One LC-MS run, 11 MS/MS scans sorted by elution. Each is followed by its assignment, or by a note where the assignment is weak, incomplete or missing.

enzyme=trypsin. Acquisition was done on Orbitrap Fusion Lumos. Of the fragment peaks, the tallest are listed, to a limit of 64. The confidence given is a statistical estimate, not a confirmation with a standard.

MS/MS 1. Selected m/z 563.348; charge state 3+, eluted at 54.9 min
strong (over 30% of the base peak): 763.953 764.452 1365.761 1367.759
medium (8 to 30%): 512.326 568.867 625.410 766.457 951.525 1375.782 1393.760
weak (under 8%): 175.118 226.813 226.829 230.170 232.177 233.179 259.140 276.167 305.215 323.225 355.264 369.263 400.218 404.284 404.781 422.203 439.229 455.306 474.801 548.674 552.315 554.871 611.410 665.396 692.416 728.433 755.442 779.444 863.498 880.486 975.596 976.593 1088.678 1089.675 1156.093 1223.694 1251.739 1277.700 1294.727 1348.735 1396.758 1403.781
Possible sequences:
1. (tmtpro)-K(tmtpro)ATNLLYTR (almost certain)
Bonds covered: 8 of 8
Fragment annotation: 568.87 -> b5^2 | 512.33 -> b4^2 | 625.41 -> b6^2 | 951.53 -> y8 | 175.12 -> y1 | 779.44 -> y6 | 880.49 -> y7 | 665.40 -> y5 | 259.14 -> y2-NH3 | 552.32 -> y4 | 439.23 -> y3 | 276.17 -> y2 | 369.26 -> b1^2 | 404.78 -> b2^2 | 305.22 -> whole tag | 422.20 -> y3-NH3 | 455.31 -> b3^2

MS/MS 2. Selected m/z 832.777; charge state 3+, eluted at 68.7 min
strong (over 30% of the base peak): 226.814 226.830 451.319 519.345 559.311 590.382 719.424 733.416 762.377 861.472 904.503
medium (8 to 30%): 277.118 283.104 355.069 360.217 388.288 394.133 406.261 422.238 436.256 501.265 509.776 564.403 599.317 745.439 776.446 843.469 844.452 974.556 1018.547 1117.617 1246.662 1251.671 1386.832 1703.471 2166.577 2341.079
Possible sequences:
1. (tmtpro)-TLAEGQNVEFEIQD(-h2o)GQK(tmtpro) (highly likely)
Bonds covered: 13 of 16
Fragment annotation: 719.42 -> b4 | 451.32 -> y1 | 733.42 -> y4 | 861.47 -> y5 | 590.38 -> b3 | 904.50 -> b6 | 519.35 -> b2 | 776.45 -> b5 | 1246.66 -> b9 | 1018.55 -> b7 | 844.45 -> y5-NH3 | 974.56 -> y6 | 283.10 -> int QD(-h2o)G | 277.12 -> int EF | 1117.62 -> b8 | 406.26 -> b1 | 843.47 -> y5-H2O | 422.24 -> y5-H2O^2

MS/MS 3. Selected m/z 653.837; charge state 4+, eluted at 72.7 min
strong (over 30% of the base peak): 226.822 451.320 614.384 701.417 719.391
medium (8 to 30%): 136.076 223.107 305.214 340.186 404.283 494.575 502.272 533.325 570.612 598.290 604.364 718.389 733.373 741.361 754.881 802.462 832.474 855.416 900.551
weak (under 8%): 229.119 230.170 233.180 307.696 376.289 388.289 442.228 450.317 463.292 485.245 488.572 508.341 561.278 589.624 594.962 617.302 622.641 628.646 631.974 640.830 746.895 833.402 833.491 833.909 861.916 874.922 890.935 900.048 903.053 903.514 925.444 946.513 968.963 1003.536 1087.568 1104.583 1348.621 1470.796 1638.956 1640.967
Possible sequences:
1. (tmtpro)-VEADLNGTPIEVETTSYK(tmtpro) plus a calcium ion in place of two protons (+37.947 Da), site not determined (highly likely)
Protein match: Major outer membrane protein (Bd0427, Q6MQN4) | Species: Bdellovibrio bacteriovorus
Fragment annotation: 451.32 -> y1 | 719.39 -> b4 | 614.38 -> y2 | 701.42 -> y3 | 136.08 -> immonium Y | 533.33 -> b2 | 754.88 -> y10^2 | 404.28 -> b1 | 832.47 -> b5 | 604.36 -> b3 | 802.46 -> y4 | 305.21 -> whole tag | 1104.58 -> b8 | 307.70 -> y2^2 | 903.51 -> y5 | 833.91 -> y12^2 | 1003.54 -> b7 | 946.51 -> b6 | 890.94 -> y13^2 | 376.29 -> a1 | 229.12 -> int DL | 1087.57 -> b8-NH3

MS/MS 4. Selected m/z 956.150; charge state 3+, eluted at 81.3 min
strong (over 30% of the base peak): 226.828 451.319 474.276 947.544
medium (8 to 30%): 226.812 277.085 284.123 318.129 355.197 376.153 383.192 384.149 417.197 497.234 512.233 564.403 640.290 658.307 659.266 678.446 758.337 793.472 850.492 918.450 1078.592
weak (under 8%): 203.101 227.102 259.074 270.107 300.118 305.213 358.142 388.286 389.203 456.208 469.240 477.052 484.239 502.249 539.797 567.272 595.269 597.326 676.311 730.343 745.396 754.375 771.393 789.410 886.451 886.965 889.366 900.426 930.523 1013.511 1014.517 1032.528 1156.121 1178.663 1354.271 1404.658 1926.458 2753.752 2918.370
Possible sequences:
1. TTDVTGTIELPEGVEM(ox)VMPGDNIK(tmtpro) (highly likely)
2. TTDVTGTIELP(ox)EGVEMVMPGDNIK(tmtpro) (less likely)
The doubt is over which residue is modified.
Bonds covered: 11 of 23
Fragment annotation for the leading candidate: 947.54 -> y6 | 451.32 -> y1 | 474.28 -> y6^2 | 678.45 -> y3 | 659.27 -> int PEGVEM(ox) | 318.13 -> b3 | 1078.59 -> y7 | 512.23 -> int PEGVE | 793.47 -> y4 | 850.49 -> y5 | 564.40 -> y2 | 658.31 -> b7-H2O | 417.20 -> b4 | 383.19 -> int PEGV | 497.23 -> int PGDNI | 284.12 -> int PEG | 277.09 -> int EM(ox) | 376.15 -> int VEM(ox) | 384.15 -> int PGDN | 300.12 -> b3-H2O | 1014.52 -> b10-H2O 13C | 539.80 -> y7^2 | 771.39 -> b8-H2O | 930.52 -> y6-NH3 | 1013.51 -> b10-H2O | 203.10 -> b2 | 389.20 -> a4 | 227.10 -> int PE | 676.31 -> b7 | 900.43 -> b9-H2O | 270.11 -> int PGD | 358.14 -> int VEM(ox)-H2O | 305.21 -> whole tag | 259.07 -> int EM(ox)-H2O

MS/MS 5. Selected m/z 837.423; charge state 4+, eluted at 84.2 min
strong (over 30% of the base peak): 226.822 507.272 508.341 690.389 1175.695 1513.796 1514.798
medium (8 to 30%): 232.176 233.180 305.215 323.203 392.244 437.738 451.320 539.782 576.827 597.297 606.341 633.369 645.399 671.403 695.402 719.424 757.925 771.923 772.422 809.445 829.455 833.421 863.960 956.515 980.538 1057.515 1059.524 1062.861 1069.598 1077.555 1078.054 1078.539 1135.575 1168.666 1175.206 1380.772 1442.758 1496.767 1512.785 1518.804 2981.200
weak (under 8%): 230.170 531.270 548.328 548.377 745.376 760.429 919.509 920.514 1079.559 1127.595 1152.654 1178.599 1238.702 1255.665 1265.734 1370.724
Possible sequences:
1. (tmtpro)-FRPYVGAGINYTTFFDN(deam)GFNDHGK(tmtpro) (highly likely)
Bonds covered: 11 of 23
Fragment annotation: 508.34 -> y2 | 690.39 -> b10^2 | 451.32 -> y1 | 863.96 -> b13-H2O^2 | 645.40 -> y3 | 539.78 -> y7^2 | 772.42 -> b11^2 13C | 1078.05 -> b16^2 13C | 323.20 -> y3^2 | 771.92 -> b11^2 | 633.37 -> b9^2 | 576.83 -> b8^2 | 597.30 -> y8^2 | 305.22 -> whole tag | 1077.56 -> b16^2 | 437.74 -> y5^2 | 760.43 -> y4 | 531.27 -> y7-NH3^2 | 1152.65 -> b8 | 1265.73 -> b9

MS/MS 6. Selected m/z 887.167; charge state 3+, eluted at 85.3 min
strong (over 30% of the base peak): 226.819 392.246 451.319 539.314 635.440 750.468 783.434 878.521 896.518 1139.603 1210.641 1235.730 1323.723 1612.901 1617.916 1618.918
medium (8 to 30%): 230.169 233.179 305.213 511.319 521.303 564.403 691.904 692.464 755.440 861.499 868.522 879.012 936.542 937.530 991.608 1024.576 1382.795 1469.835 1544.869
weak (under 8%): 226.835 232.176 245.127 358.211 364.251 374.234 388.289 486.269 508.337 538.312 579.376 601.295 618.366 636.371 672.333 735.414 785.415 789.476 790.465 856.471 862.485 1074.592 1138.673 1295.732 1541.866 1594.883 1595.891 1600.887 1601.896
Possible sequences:
1. (tmtpro)-LN(deam)SAVFPGGQGGPLMHVIAGK(tmtpro) (less likely)
2. (tmtpro)-LNSAVFPGGQ(deam)GGPLMHVIAGK(tmtpro) (less likely)
The doubt is over which residue is modified.
Fragment annotation for the leading candidate: 451.32 -> y1 | 305.21 -> whole tag | 692.46 -> y4 | 937.53 -> b6 | 579.38 -> y3 | 1074.59 -> b8-NH3 | 790.47 -> b5 | 1601.90 -> b14 13C | 1600.89 -> b14 | 508.34 -> y2

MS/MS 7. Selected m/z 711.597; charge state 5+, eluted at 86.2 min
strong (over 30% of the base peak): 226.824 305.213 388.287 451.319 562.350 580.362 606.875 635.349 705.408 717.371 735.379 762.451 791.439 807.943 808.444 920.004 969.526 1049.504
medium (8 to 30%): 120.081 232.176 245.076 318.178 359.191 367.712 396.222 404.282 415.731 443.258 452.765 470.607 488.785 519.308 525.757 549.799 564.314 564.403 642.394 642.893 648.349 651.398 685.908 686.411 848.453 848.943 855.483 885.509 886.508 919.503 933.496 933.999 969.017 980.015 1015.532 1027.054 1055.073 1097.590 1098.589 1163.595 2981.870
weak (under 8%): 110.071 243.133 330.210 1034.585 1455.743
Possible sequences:
1. (tmtpro)-VDESLEK(tmtpro)LADEVDESAK(tmtpro)EAEK(tmtpro) picked at isotope +3 (almost certain)
Bonds covered: 13 of 20
Fragment annotation: 451.32 -> y1 | 705.41 -> b7^2 | 808.44 -> y9^2 13C | 735.38 -> b4 | 305.21 -> whole tag | 580.36 -> y2 | 920.00 -> b11^2 13C | 807.94 -> y9^2 | 562.35 -> y2-H2O | 717.37 -> b4-H2O | 606.88 -> y5^2 | 651.40 -> y3 | 919.50 -> b11^2 | 648.35 -> b3 | 686.41 -> y7^2 13C | 685.91 -> y7^2 | 642.89 -> y6^2 13C | 519.31 -> b2 | 642.39 -> y6^2 | 404.28 -> b1

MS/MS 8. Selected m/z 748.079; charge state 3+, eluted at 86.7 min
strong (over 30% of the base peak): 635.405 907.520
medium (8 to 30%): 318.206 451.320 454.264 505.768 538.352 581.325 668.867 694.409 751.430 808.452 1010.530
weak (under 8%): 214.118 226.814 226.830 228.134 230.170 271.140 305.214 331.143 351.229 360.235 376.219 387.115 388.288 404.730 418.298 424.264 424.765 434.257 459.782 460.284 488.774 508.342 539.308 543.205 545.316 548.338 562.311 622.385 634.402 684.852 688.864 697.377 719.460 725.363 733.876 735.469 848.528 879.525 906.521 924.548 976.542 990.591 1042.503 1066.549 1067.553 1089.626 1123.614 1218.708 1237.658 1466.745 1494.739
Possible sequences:
1. (tmtpro)-EGSIRFAAEQPENGK(tmtpro) picked at isotope +1 (more likely than not)
Fragment annotation: 451.32 -> y1 | 751.43 -> y4 | 976.54 -> y6 | 434.26 -> b1 | 697.38 -> b10^2 | 622.39 -> y3 | 688.86 -> b10-NH3^2 | 488.77 -> y6^2 | 508.34 -> y2 | 376.22 -> y4^2 | 305.21 -> whole tag

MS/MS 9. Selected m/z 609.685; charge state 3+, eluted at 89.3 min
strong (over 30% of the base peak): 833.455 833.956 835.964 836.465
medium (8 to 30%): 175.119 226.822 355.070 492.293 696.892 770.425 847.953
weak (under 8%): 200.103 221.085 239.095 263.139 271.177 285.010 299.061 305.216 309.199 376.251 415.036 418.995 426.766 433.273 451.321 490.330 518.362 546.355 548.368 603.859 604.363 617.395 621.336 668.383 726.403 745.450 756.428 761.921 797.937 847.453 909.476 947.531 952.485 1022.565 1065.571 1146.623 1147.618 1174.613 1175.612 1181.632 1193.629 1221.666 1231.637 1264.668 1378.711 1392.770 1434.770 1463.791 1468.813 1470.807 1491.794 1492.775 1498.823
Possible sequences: not identified

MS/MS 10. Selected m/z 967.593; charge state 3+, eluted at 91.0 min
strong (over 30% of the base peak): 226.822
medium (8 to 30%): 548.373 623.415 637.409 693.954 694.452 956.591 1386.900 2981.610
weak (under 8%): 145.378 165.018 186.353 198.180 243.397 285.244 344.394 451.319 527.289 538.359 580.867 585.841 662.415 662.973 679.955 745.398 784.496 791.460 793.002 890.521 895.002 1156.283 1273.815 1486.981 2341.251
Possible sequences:
1. (tmtpro)-LK(tmtpro)D(-h2o)GVGLLPTVLDVVENPK(tmtpro) (highly likely)
Bonds covered: 10 of 18
Fragment annotation: 694.45 -> b8^2 13C | 693.95 -> b8^2 | 548.37 -> y2 | 637.41 -> b7^2 | 956.59 -> b13^2 | 1386.90 -> b8 | 1273.82 -> b7 | 580.87 -> b6^2 | 784.50 -> b10-NH3^2 | 791.46 -> y4 | 662.42 -> y3 | 890.52 -> y5 | 451.32 -> y1 | 793.00 -> b10^2

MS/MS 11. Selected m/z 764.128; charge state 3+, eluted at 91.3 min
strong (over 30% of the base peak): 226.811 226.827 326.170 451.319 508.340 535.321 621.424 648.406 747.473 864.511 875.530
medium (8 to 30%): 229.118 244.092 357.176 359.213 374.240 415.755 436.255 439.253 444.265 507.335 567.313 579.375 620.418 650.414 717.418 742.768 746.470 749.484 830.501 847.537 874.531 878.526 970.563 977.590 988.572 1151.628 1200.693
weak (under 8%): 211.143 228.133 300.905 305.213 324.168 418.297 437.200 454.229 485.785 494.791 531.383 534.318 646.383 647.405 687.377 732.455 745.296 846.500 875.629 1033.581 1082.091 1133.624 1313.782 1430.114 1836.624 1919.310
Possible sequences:
1. (tmtpro)-MVIVQPLDLLN(deam)QIGK(tmtpro) (highly likely)
Bonds covered: 12 of 14 | Protein match: Small ribosomal subunit protein uS9 (rpsI, Q6MQH4) | Species: Bdellovibrio bacteriovorus
Fragment annotation: 875.53 -> b5 | 326.17 -> int PLD | 648.41 -> b3 | 508.34 -> y2 | 621.42 -> y3 | 747.47 -> b4 | 864.51 -> y5 | 451.32 -> y1 | 535.32 -> b2 | 1200.69 -> b8 | 436.26 -> b1 | 847.54 -> a5 | 977.59 -> y6 | 749.48 -> y4 | 244.09 -> int N(deam)Q | 229.12 -> int LD | 878.53 -> y13^2 | 439.25 -> int PLDL | 357.18 -> int LN(deam)Q | 211.14 -> int PL | 454.23 -> int QPLD | 228.13 -> int VQ | 732.46 -> y4-NH3 | 305.21 -> whole tag | 1313.78 -> b9